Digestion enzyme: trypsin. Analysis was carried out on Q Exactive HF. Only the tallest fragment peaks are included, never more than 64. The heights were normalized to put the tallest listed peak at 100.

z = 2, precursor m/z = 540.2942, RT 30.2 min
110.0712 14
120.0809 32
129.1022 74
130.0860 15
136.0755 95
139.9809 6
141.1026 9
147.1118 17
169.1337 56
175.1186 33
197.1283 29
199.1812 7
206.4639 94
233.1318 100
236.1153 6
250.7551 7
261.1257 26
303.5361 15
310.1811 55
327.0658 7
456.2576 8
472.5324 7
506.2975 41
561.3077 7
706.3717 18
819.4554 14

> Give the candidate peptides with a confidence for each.
M(ox)LLEAPVYK
Reliability: very strong

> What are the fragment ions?
129.1022 is y1-H2O | 130.0860 is y1-NH3 | 136.0755 is Imm-Y | 147.1118 is y1 | 197.1283 is b2-CH4SO | 233.1318 is a2 | 261.1257 is b2 | 506.2975 is y4 | 706.3717 is y6 | 819.4554 is y7